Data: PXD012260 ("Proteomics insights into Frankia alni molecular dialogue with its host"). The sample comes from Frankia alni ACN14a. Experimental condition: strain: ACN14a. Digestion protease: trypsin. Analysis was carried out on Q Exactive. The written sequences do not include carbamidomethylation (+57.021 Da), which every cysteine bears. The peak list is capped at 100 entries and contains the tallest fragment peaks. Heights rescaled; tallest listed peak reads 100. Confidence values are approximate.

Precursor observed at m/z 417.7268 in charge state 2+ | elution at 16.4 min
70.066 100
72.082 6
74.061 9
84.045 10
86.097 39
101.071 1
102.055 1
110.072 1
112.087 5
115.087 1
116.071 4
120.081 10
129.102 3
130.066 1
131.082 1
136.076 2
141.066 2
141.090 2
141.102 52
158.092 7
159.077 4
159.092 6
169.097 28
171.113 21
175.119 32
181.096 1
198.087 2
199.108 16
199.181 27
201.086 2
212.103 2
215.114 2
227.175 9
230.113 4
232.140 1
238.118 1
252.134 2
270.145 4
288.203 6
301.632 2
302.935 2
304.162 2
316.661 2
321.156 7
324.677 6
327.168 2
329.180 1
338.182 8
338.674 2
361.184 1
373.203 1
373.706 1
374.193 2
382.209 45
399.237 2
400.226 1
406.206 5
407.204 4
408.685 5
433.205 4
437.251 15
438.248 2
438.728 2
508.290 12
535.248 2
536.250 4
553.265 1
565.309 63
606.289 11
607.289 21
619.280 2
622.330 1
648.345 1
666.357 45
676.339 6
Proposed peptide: APTGAVYR
Estimated confidence: 0.99
Not ruled out: none
Modifications: none | Precursor mass error: -0.6 ppm | Explained intensity: 70% | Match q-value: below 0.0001 | Protein: Pyruvate carboxylase (FRAAL0680, Q0RSV0) | Taxon: Frankia alni | Observed mass: 833.439 Da | Order not fixed by the main ion series: none
Peak labels: 70.066 -> immonium P, 72.082 -> immonium V, 74.061 -> immonium T, 112.087 -> immonium R-NH3, 131.082 -> internal TG-CO, 136.076 -> immonium Y, 141.066 -> internal TG-H2O, 141.102 -> a2, 158.092 -> y1-NH3, 159.077 -> internal TG, 169.097 -> b2, 171.113 -> internal AV, 175.119 -> y1, 181.096 -> internal PT-H2O, 199.108 -> internal PT, 212.103 -> internal TGA-H2O, 230.113 -> internal TGA, 252.134 -> b3-H2O, 270.145 -> b3, 321.156 -> y2-NH3, 324.677 -> y6-H2O^2+, 327.168 -> b4, 329.180 -> internal TGAV, 338.182 -> y2, 373.203 -> y7-H2O^2+, 382.209 -> y7^2+, 437.251 -> y3, 508.290 -> y4, 565.309 -> y5, 648.345 -> y6-H2O, 666.357 -> y6